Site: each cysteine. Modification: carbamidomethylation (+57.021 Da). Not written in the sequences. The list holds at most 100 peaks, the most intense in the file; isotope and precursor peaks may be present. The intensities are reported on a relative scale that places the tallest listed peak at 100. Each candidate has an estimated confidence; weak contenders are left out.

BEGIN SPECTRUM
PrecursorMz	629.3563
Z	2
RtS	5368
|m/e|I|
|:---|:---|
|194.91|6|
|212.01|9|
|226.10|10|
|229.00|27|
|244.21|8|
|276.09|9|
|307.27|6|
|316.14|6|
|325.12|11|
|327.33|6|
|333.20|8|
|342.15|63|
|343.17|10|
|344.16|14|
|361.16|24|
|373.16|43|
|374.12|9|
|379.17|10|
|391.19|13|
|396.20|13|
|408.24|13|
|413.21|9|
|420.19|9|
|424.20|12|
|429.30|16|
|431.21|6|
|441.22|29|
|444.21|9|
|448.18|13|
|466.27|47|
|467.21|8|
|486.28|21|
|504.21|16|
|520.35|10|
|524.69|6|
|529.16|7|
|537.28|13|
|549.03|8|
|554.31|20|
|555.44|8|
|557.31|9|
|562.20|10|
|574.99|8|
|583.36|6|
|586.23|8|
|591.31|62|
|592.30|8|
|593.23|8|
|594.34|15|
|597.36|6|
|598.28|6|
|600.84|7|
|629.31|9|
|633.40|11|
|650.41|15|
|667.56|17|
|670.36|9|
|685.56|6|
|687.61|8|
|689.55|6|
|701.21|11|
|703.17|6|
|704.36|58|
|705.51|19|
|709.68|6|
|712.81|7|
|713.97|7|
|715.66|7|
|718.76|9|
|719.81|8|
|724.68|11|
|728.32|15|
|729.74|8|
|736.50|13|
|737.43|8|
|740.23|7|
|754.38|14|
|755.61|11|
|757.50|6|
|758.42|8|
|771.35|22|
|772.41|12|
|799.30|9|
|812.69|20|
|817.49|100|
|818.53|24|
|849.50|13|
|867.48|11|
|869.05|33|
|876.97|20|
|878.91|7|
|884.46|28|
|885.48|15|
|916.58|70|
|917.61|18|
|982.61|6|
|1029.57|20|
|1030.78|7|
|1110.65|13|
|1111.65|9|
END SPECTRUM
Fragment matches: 276.09 -> y2; 391.19 -> y3; 504.21 -> y4; 591.31 -> y5; 704.36 -> y6; 817.49 -> y7; 916.58 -> y8; 1029.57 -> y9; 229.00 -> b2; 342.15 -> b3; 441.22 -> b4; 554.31 -> b5; 754.38 -> b7; 867.48 -> b8; 982.61 -> b9; 1110.65 -> b10; 373.16 -> y3-H2O; 212.01 -> b2-NH3; 325.12 -> b3-NH3; 424.20 -> b4-NH3; 537.28 -> b5-NH3; 736.50 -> b7-H2O; 849.50 -> b8-H2O; 413.21 -> a4; 555.44 -> b5 iso1; 592.30 -> y5 iso1; 705.51 -> y6 iso1; 818.53 -> y7 iso1; 917.61 -> y8 iso1; 1111.65 -> b10 iso1
Putative IDs:
1) NNLVILSIDKE 0.99
Modified residues: none | Theoretical neutral mass: 1256.6976 Da | Precursor error: +0.3 ppm | Cleavages seen: 9 of 10 | From protein: Twinfilin (twf1, O94399) | Position in protein: 195-205

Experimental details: The sample originates from Schizosaccharomyces pombe OY26. Recorded for this sample: strain: oy26; material: whole cell lysate; extract: in-gel digest with GluC. Cleaved with Glu-C. Precursors were fragmented using CID; instrument: LTQ Orbitrap Elite. Fragments were measured at unit resolution, so match them within 0.5 m/z.